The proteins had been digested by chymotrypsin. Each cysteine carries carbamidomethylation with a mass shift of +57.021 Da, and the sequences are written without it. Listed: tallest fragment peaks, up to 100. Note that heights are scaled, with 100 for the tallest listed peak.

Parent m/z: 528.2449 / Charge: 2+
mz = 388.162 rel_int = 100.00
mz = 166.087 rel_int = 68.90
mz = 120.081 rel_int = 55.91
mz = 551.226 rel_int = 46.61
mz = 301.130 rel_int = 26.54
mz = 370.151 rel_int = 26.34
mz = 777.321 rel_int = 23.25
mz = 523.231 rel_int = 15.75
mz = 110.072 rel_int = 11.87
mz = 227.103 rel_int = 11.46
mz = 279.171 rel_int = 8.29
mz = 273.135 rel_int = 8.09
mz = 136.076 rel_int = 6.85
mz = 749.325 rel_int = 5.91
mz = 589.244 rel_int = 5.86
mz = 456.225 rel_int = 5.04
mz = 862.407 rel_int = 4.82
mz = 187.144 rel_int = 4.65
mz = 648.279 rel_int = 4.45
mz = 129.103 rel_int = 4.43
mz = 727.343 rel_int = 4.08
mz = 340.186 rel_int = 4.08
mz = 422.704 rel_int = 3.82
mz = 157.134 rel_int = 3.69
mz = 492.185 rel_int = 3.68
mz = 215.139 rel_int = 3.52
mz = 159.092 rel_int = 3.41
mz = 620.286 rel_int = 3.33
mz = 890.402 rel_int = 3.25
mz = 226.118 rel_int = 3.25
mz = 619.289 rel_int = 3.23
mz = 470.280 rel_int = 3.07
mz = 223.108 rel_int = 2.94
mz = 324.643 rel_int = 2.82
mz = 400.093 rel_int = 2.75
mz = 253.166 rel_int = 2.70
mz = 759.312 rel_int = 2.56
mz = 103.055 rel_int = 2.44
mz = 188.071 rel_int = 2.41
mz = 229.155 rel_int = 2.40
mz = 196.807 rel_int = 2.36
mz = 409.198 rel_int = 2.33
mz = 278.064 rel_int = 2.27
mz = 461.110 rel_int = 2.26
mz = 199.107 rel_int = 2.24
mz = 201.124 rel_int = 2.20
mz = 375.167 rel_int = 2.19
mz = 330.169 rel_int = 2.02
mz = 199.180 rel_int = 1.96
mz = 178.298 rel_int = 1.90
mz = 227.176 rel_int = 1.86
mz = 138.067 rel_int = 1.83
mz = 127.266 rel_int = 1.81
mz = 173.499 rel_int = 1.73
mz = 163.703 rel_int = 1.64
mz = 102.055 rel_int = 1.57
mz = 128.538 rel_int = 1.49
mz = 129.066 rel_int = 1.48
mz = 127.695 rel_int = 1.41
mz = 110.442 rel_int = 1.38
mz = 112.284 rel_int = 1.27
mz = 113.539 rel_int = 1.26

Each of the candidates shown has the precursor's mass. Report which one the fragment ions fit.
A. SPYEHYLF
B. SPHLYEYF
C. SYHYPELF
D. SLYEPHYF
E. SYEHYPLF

Candidate C. Matched b and y ion counts: 4 for A, 3 for B, 8 for C, 4 for D and 4 for E.

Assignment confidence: 0.95
Explained peaks:
| m/z | ion |
|---|---|
| 388.162 | b(3) |
| 166.087 | y(1) |
| 120.081 | F immonium |
| 551.226 | b(4) |
| 301.130 | int YH |
| 370.151 | b(3)-H2O |
| 777.321 | b(6) |
| 523.231 | a(4) |
| 110.072 | H immonium |
| 227.103 | int PE |
| 279.171 | y(2) |
| 273.135 | int YH-CO |
| 136.076 | Y immonium |
| 749.325 | a(6) |
| 862.407 | a(7) |
| 648.279 | b(5) |
| 340.186 | int PEL |
| 620.286 | a(5) |
| 890.402 | b(7) |
| 223.108 | a(2) |
| 324.643 | b(5)++ |
| 759.312 | b(6)-H2O |
| 199.107 | int PE-CO |
| 102.055 | E immonium |